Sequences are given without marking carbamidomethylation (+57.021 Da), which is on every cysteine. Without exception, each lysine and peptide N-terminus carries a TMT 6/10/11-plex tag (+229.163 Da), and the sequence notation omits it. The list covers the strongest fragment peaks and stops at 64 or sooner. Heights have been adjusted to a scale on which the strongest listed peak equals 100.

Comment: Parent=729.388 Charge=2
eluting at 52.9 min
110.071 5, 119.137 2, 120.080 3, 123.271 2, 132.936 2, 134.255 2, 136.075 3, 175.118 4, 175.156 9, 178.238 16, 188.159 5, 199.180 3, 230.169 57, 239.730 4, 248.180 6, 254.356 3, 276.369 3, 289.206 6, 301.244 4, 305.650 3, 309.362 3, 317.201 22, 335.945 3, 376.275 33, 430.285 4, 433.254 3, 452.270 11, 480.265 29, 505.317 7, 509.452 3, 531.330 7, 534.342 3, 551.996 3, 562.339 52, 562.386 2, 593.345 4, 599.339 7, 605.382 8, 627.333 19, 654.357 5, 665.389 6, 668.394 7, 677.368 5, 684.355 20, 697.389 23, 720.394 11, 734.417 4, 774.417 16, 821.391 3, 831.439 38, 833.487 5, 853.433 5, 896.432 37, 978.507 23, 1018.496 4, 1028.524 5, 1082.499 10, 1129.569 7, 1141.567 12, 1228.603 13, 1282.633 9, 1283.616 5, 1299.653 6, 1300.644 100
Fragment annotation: 376.275 y1 +K; 505.317 y2 +E; 562.339 y3 +G; 677.368 y4 +D; 774.417 y5 +P; 831.439 y6 +G; 978.507 y7 +F; 1141.567 y8 +Y; 317.201 b1 +S; 480.265 b2 +Y; 627.333 b3 +F; 684.355 b4 +G; 896.432 b6 +PD; 1082.499 b8 +GE; 289.206 a1; 452.270 a2; 599.339 a3; 120.080 imm(F); 136.075 imm(Y); 230.169 whole tag
Best candidate: SYFGPDGEK (99%)
Modified residues: only the fixed ones | Molecular formula: C61[13C]8H102N12[15N]2O20 | Backbone bonds with an ion: 8 of 8 | Organism: Felis catus | Specificity: one end was not made by the enzyme | Order not fixed by the main ion series: none

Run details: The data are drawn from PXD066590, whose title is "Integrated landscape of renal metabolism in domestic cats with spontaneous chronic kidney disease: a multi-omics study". The sample was sourced from Felis catus. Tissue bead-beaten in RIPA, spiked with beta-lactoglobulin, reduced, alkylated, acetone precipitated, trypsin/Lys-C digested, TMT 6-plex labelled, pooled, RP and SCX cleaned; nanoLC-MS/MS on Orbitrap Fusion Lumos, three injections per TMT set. Sample details: material: kidney cortex. The digesting enzyme was trypsin. Spectra were acquired on Orbitrap Fusion Lumos.